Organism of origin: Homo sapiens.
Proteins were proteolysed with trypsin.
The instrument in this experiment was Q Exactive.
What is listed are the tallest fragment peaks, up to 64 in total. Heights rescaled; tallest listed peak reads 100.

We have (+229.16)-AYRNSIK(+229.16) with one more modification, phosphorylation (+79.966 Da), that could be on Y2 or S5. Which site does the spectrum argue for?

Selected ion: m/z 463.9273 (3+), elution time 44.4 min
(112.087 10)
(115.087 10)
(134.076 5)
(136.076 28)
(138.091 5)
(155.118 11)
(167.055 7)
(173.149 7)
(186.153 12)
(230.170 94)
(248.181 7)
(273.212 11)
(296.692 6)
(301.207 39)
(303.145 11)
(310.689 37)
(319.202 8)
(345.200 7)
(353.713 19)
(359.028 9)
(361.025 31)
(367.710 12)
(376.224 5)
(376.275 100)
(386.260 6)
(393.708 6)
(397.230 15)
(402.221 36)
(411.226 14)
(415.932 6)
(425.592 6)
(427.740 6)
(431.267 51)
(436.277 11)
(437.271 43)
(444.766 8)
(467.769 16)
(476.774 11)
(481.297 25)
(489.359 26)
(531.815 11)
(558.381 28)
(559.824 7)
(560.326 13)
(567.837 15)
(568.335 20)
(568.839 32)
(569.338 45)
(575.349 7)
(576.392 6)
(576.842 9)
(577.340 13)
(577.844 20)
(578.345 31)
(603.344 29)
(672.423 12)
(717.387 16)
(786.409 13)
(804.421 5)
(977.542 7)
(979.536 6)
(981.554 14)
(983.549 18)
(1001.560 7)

When tested against b3++ at 310.689 and b4++ at 367.710, the placement at S5 holds and the placement at Y2 does not. With the modification at S5, the peptide reads (+229.16)-AYRNS(+79.97)IK(+229.16).

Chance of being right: 99%
Ion assignments: 112.087 (imm(R-NH3)), 136.076 (imm(Y)), 230.170 (tag ion), 273.212 (a1+), 301.207 (b1+), 310.689 (b3++), 367.710 (b4++), 376.275 (y1+), 402.221 (b5-H3PO4++), 431.267 (p-H3PO4+++), 436.277 (a2+), 489.359 (y2+), 558.381 (y3-H3PO4+), 603.344 (b3-NH3+), 672.423 (y4-H3PO4+), 717.387 (b4-NH3+)